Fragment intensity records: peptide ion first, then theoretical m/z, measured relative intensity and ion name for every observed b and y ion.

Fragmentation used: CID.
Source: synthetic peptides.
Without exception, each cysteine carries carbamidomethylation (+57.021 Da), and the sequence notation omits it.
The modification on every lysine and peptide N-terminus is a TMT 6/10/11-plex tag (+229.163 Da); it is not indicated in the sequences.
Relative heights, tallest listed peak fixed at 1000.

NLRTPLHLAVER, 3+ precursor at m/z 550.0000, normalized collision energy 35
175.119 | 152 = y1
304.162 | 22 = y2
307.203 | 163 = b3(2+)
344.213 | 152 = b1
357.727 | 54 = b4(2+)
362.709 | 109 = y6(2+)
403.230 | 54 = y3
419.251 | 22 = y7(2+)
457.297 | 87 = b2
462.795 | 120 = b6(2+)
467.777 | 54 = y8(2+)
474.267 | 217 = y4
518.301 | 261 = y9(2+)
531.325 | 511 = b7(2+)
587.351 | 402 = y5
596.352 | 54 = y10(2+)
613.398 | 54 = b3
623.385 | 446 = b9(2+)
652.893 | 87 = y11(2+)
672.919 | 391 = b10(2+)
714.446 | 33 = b4
724.410 | 272 = y6
737.441 | 1000 = b11(2+)
811.499 | 11 = b5
837.494 | 11 = y7
924.583 | 33 = b6
934.547 | 109 = y8
1035.595 | 33 = y9
1061.642 | 11 = b7

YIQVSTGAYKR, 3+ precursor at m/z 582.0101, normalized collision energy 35
266.692 | 20 = y2(2+)
348.224 | 30 = y3(2+)
412.253 | 70 = y5(2+)
462.777 | 110 = y6(2+)
532.377 | 90 = y2
555.827 | 140 = y8(2+)
619.856 | 270 = y9(2+)
634.376 | 1000 = b3
676.398 | 600 = y10(2+)
695.440 | 90 = y3
733.445 | 450 = b4
766.477 | 70 = y4
785.456 | 830 = b10(2+)
820.477 | 220 = b5
823.499 | 170 = y5
921.524 | 60 = b6
924.546 | 130 = y6
978.546 | 80 = b7
1011.578 | 290 = y7
1049.583 | 110 = b8
1110.647 | 130 = y8
1212.646 | 40 = b9
1238.705 | 40 = y9

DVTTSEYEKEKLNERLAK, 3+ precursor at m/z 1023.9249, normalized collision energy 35
345.197 | 229 = b1
358.753 | 86 = y4(2+)
376.276 | 143 = y1
444.266 | 143 = b2
447.313 | 86 = y2
536.837 | 29 = y7(2+)
545.313 | 114 = b3
560.397 | 114 = y3
646.361 | 86 = b4
715.466 | 600 = y8(2+)
716.498 | 343 = y4
733.393 | 86 = b5
756.403 | 57 = b9(2+)
779.988 | 143 = y9(2+)
820.925 | 86 = b10(2+)
845.541 | 86 = y5
862.436 | 286 = b6
958.617 | 1000 = y10(2+)
959.584 | 286 = y6
999.554 | 143 = b11(2+)
1025.499 | 57 = b7
1056.096 | 114 = b12(2+)
1072.668 | 114 = y7
1104.670 | 714 = y12(2+)
1113.117 | 200 = b13(2+)
1154.542 | 286 = b8
1169.191 | 114 = y13(2+)
1177.638 | 286 = b14(2+)
1212.707 | 400 = y14(2+)
1255.689 | 171 = b15(2+)
1263.231 | 429 = y15(2+)
1312.231 | 29 = b16(2+)
1313.755 | 771 = y16(2+)
1347.750 | 286 = b17(2+)
1363.289 | 686 = y17(2+)
1429.926 | 143 = y8
1511.799 | 57 = b9
1558.968 | 57 = y9
1640.842 | 143 = b10

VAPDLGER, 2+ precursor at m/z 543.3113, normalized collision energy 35
175.119 | 60 = y1
329.239 | 90 = b1
400.276 | 110 = b2
474.267 | 1000 = y4
612.355 | 920 = b4
686.347 | 60 = y6
725.440 | 50 = b5
757.384 | 90 = y7
782.461 | 30 = b6
911.504 | 130 = b7

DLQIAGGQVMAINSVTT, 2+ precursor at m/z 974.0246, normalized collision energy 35
345.197 | 385 = b1
458.281 | 128 = b2
521.257 | 180 = y5
586.340 | 308 = b3
634.341 | 128 = y6
699.424 | 590 = b4
705.378 | 333 = y7
770.461 | 1000 = b5
827.482 | 333 = b6
836.418 | 590 = y8
884.504 | 308 = b7
935.487 | 359 = y9
1012.562 | 385 = b8
1063.545 | 128 = y10
1111.631 | 744 = b9
1120.567 | 128 = y11
1177.588 | 333 = y12
1242.671 | 949 = b10
1248.625 | 308 = y13
1313.708 | 359 = b11
1361.709 | 77 = y14
1426.793 | 846 = b12
1489.768 | 51 = y15
1540.835 | 154 = b13
1602.852 | 154 = y16
1726.936 | 51 = b15

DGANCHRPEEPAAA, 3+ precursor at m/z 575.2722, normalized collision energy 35
329.182 | 65 = y4
345.197 | 48 = b1
442.698 | 16 = b6(2+)
489.244 | 16 = y9(2+)
520.748 | 113 = b7(2+)
633.796 | 81 = b9(2+)
684.320 | 32 = y7
690.310 | 48 = y13(2+)
698.317 | 661 = b10(2+)
747.329 | 32 = b5
782.362 | 1000 = b12(2+)
817.881 | 161 = b13(2+)
840.421 | 16 = y8

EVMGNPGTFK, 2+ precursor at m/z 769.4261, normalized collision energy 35
359.213 | 156 = b1
376.276 | 239 = y1
458.281 | 165 = b2
523.344 | 110 = y2
589.322 | 119 = b3
590.323 | 37 = y9(2+)
624.392 | 55 = y3
646.343 | 101 = b4
681.413 | 73 = y4
760.386 | 1000 = b5
778.466 | 330 = y5
857.439 | 28 = b6
892.509 | 73 = y6
914.460 | 28 = b7
949.530 | 147 = y7
1015.508 | 37 = b8
1080.571 | 156 = y8
1162.576 | 92 = b9
1179.639 | 156 = y9

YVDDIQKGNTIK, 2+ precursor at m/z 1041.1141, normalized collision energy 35
376.276 | 270 = y1
393.234 | 170 = b1
489.360 | 110 = y2
492.302 | 120 = b2
559.869 | 60 = y6(2+)
590.407 | 110 = y3
607.329 | 680 = b3
623.898 | 80 = y7(2+)
660.882 | 50 = b7(2+)
680.440 | 580 = y8(2+)
689.393 | 20 = b8(2+)
704.450 | 100 = y4
722.356 | 1000 = b4
737.953 | 990 = y9(2+)
746.414 | 110 = b9(2+)
761.472 | 400 = y5
795.467 | 110 = y10(2+)
796.938 | 180 = b10(2+)
835.440 | 180 = b5
845.001 | 230 = y11(2+)
853.480 | 210 = b11(2+)
963.498 | 580 = b6
1118.730 | 270 = y6
1246.788 | 170 = y7
1320.756 | 290 = b7
1359.872 | 640 = y8
1377.778 | 70 = b8
1474.899 | 530 = y9
1491.821 | 120 = b9
1589.926 | 140 = y10
1592.868 | 90 = b10
1688.995 | 140 = y11
1705.953 | 200 = b11

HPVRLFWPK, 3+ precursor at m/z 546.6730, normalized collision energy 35
188.642 | 20 = y1(2+)
237.168 | 50 = y2(2+)
330.208 | 20 = y3(2+)
360.229 | 190 = b4(2+)
367.229 | 370 = b1
376.276 | 200 = y1
403.742 | 10 = y4(2+)
416.771 | 50 = b5(2+)
460.284 | 60 = y5(2+)
464.282 | 30 = b2
473.328 | 800 = y2
490.306 | 170 = b6(2+)
538.334 | 60 = y6(2+)
563.350 | 60 = b3
583.345 | 240 = b7(2+)
587.869 | 20 = y7(2+)
631.872 | 40 = b8(2+)
636.395 | 1000 = y8(2+)
659.408 | 140 = y3
719.451 | 10 = b4
806.476 | 60 = y4
919.560 | 70 = y5
979.604 | 30 = b6
1165.683 | 50 = b7
1271.783 | 30 = y8

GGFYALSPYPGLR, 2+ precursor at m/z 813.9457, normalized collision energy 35
287.192 | 70 = b1
288.203 | 30 = y2
344.213 | 140 = b2
345.224 | 70 = y3
442.277 | 320 = y4
487.277 | 30 = y9(2+)
491.282 | 340 = b3
568.809 | 20 = y10(2+)
605.341 | 100 = y5
642.343 | 70 = y11(2+)
654.345 | 560 = b4
670.854 | 130 = y12(2+)
702.393 | 620 = y6
725.382 | 1000 = b5
789.425 | 620 = y7
838.466 | 710 = b6
902.509 | 400 = y8
925.498 | 910 = b7
973.547 | 420 = y9
1022.551 | 40 = b8
1136.610 | 360 = y10
1185.614 | 550 = b9
1282.667 | 20 = b10
1283.678 | 90 = y11
1339.688 | 70 = b11
1340.700 | 200 = y12
1452.772 | 150 = b12

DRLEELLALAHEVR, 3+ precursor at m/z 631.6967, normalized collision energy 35
251.153 | 50 = b2(2+)
270.648 | 30 = y4(2+)
274.187 | 370 = y2
306.167 | 30 = y5(2+)
345.197 | 90 = b1
362.709 | 30 = y6(2+)
372.216 | 140 = b4(2+)
398.227 | 40 = y7(2+)
403.230 | 60 = y3
436.737 | 360 = b5(2+)
454.769 | 60 = y8(2+)
493.279 | 190 = b6(2+)
501.298 | 50 = b2
511.311 | 30 = y9(2+)
540.289 | 400 = y4
549.821 | 470 = b7(2+)
575.833 | 140 = y10(2+)
585.340 | 690 = b8(2+)
611.326 | 700 = y5
614.382 | 190 = b3
641.882 | 310 = b9(2+)
677.401 | 500 = b10(2+)
696.896 | 20 = y12(2+)
724.410 | 220 = y6
743.425 | 50 = b4
745.930 | 230 = b11(2+)
774.946 | 120 = y13(2+)
795.447 | 300 = y7
810.451 | 1000 = b12(2+)
859.986 | 220 = b13(2+)
872.468 | 70 = b5
908.531 | 100 = y8
985.552 | 40 = b6
1021.615 | 110 = y9
1098.636 | 30 = b7
1150.658 | 30 = y10
1169.673 | 40 = b8
1282.757 | 40 = b9
1353.794 | 110 = b10

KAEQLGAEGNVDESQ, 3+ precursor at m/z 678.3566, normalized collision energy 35
234.108 | 80 = y2
363.151 | 10 = y3
394.258 | 20 = b3(2+)
458.287 | 30 = b4(2+)
478.178 | 70 = y4
514.829 | 30 = b5(2+)
543.340 | 30 = b6(2+)
577.246 | 20 = y5
578.858 | 140 = b7(2+)
587.428 | 10 = b1
643.379 | 180 = b8(2+)
658.465 | 60 = b2
671.890 | 20 = b9(2+)
728.912 | 150 = b10(2+)
748.311 | 40 = y7
778.446 | 680 = b11(2+)
835.959 | 250 = b12(2+)
877.353 | 30 = y8
900.481 | 1000 = b13(2+)
943.997 | 690 = b14(2+)

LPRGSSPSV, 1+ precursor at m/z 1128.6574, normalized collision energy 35
343.254 | 290 = b1
440.307 | 60 = b2
533.257 | 20 = y6
596.408 | 520 = b3
653.430 | 140 = b4
689.358 | 40 = y7
740.462 | 180 = b5
786.410 | 1000 = y8
827.494 | 400 = b6
924.546 | 120 = b7
1011.578 | 750 = b8